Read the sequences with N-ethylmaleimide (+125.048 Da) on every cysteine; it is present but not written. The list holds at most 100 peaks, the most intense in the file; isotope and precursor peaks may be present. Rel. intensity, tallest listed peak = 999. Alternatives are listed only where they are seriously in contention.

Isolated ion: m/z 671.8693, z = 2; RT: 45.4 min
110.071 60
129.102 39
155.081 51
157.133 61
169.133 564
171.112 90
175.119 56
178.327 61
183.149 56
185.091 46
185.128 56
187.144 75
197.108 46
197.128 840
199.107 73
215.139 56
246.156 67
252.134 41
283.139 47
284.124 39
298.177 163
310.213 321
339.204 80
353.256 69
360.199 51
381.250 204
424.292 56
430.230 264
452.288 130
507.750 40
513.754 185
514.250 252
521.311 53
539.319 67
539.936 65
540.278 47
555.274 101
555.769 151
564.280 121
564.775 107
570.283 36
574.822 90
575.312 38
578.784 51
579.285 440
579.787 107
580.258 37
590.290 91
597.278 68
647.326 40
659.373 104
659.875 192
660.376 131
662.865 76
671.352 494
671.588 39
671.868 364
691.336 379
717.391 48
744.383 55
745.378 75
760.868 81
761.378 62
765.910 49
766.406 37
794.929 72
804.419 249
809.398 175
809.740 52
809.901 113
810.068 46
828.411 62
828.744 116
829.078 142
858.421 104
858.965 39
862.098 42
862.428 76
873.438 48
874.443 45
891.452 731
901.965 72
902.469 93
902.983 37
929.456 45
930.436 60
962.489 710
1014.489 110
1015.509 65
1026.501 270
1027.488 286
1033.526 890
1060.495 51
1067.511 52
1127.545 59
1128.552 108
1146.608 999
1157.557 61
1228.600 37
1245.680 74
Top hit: PVIAASITTNEAR - very high, 99%
Modifications: none | Molecular formula: C57H99N17O20 | Theoretical neutral mass: 1341.7252 Da | Error: -0.9 ppm | Matched intensity: 53% | Order not shown by the fragments: T9-E11
Fragment ions:
internal IA-28: 157.133
a2: 169.133
y1: 175.119
internal IA: 185.128
internal IT-28: 187.144
b2: 197.128
internal IT: 215.139
y2: 246.156
b3: 310.213
a4: 353.256
b4: 381.250
a5: 424.292
internal ITTN: 430.230
b5: 452.288
b6-18: 521.311
b6: 539.319
y5: 590.290
p-18(2+): 662.865
p(2+): 671.868
y6: 691.336
y7: 804.419
y8-18: 873.438
y8-18 iso1: 874.443
y8: 891.452
y9: 962.489
y10-18: 1015.509
y10: 1033.526
y11: 1146.608
y12: 1245.680

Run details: Species listed for the study: Yarrowia lipolytica and Rhodotorula toruloides. Recorded for this sample: strain: IFO0880; material: cells; method: label-free data-dependent acquisition, Orbitrap Fusion Lumos. The sample was digested using trypsin. Fragmentation by HCD.